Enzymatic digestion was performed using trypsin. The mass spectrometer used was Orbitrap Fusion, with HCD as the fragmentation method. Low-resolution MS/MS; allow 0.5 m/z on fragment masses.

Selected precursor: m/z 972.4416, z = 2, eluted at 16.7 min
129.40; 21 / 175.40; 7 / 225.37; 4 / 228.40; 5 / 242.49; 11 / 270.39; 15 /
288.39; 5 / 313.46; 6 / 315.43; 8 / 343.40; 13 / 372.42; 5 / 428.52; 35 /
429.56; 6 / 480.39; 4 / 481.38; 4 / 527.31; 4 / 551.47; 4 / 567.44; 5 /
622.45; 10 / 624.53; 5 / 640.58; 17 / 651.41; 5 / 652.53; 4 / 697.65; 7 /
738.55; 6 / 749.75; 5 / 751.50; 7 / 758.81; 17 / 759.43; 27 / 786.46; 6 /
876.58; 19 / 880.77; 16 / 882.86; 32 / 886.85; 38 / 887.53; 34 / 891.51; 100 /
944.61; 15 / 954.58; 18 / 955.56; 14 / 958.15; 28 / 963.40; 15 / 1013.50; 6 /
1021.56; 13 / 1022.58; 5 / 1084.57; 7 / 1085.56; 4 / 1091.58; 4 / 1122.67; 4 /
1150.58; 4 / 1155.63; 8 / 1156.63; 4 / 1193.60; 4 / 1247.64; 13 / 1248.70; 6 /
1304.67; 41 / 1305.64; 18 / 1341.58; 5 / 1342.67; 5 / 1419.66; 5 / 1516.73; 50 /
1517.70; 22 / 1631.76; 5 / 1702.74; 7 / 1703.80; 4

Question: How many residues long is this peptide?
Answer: The peptide is 19 residues long.

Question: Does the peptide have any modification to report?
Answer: No, there is none to report.

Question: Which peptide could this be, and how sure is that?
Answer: IKADPDGPEAQAEACSGER, 99%

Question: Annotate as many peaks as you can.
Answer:
1516.73	y15
1304.67	y13
428.52	b4
1517.70	y15 isotope
876.58	b18-H2O(2+)
1305.64	y13 isotope
640.58	b6
758.81	y15(2+)
963.40	precursor-H2O(2+)
1021.56	y10
1247.64	y12
343.40	y3-H2O
242.49	b2
622.45	b6-H2O or y6
751.50	y7
1702.74	y17
175.40	y1
429.56	b4 isotope
1248.70	y12 isotope
313.46	b3
1419.66	y14
624.53	y12(2+)
1631.76	y16
1022.58	y10 isotope
1122.67	b11
551.47	y5
1703.80	y17 isotope
1150.58	y11
1193.60	b12
225.37	b2-NH3

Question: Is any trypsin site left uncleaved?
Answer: 1, namely after K2.

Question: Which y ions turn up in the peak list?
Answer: y1, y5, y7, y10, y11, y12, y13, y14, y15, y16 and y17.

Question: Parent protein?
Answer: H/ACA ribonucleoprotein complex subunit 2 (NHP2, Q9NX24), residues 4 to 22.

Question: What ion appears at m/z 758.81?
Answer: mz=758.81; ion=y15(2+); description=the last 15 residues (PDGPEAQAEACSGER), charge 2+